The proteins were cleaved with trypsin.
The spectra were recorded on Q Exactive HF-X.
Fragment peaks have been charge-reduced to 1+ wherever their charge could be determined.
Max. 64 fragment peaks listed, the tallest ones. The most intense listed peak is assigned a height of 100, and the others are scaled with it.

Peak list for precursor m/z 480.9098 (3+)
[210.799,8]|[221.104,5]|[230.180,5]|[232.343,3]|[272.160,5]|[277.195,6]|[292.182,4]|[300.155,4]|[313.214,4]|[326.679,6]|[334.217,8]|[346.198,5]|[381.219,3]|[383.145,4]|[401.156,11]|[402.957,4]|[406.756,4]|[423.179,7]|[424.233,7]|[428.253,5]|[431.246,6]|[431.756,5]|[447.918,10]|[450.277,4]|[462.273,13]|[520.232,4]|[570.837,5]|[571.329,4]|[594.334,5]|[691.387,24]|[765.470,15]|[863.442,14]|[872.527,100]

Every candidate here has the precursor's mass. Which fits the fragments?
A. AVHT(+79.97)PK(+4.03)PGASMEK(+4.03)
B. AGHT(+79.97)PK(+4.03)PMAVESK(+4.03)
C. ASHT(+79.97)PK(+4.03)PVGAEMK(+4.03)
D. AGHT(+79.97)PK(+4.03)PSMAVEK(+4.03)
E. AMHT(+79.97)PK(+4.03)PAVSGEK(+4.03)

E. Per candidate, the matched b and y ions number 1 for A, 0 for B, 0 for C, 1 for D and 4 for E.

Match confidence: confident
Marked peaks: [(424.233, "y4+"), (594.334, "y6+"), (691.387, "y7+"), (346.198, "y7++"), (570.837, "y11-H3PO4++"), (423.179, "b4-H3PO4+"), (520.232, "b5-H3PO4+"), (326.679, "b6-H3PO4++")]